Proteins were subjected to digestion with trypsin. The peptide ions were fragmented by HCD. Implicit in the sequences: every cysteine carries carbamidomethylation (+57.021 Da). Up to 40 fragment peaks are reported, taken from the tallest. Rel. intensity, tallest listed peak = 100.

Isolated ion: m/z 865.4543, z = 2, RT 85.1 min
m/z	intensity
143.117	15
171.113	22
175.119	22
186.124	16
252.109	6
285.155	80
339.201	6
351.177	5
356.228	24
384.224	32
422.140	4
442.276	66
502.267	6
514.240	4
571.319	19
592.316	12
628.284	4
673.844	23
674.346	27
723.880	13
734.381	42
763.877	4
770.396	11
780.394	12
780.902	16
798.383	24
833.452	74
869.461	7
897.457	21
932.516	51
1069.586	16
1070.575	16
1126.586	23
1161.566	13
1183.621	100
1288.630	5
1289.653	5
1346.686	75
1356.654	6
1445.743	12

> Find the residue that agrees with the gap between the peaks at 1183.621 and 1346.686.
Delta = 163.065; match: tyrosine (Y) (residue mass 163.063).

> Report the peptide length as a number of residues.
Residue count: 16.

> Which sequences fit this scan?
GLNVYGGHVVYEPVAR (very strong)

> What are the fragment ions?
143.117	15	a_2
171.113	22	b_2
175.119	22	y_1
186.124	16	n/a
252.109	6	internal GGH
285.155	80	b_3
339.201	6	n/a
351.177	5	internal GGHV
356.228	24	a_4
384.224	32	b_4
422.140	4	n/a
442.276	66	y_4
502.267	6	n/a
514.240	4	n/a
571.319	19	y_5
592.316	12	y_11++
628.284	4	n/a
673.844	23	y_12++
674.346	27	y_12++ M+1
723.880	13	n/a
734.381	42	y_6
763.877	4	n/a
770.396	11	a_8
780.394	12	y_14++
780.902	16	y_14++ M+1
798.383	24	b_8
833.452	74	y_7
869.461	7	a_9
897.457	21	b_9
932.516	51	y_8
1069.586	16	y_9
1070.575	16	n/a
1126.586	23	y_10
1161.566	13	n/a
1183.621	100	y_11
1288.630	5	b_12
1289.653	5	n/a
1346.686	75	y_12
1356.654	6	n/a
1445.743	12	y_13

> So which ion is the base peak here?
m/z 1183.621, ion y_11, the last 11 residues (GGHVVYEPVAR), charge 1+.

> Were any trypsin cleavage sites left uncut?
Missed sites: 0.

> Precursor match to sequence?
The m/z should be 865.4547 in theory, so the error is -0.4 ppm.

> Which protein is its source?
Alanine dehydrogenase (alaDH, Q6MKC3, Bdellovibrio bacteriovorus), residues 342 to 357.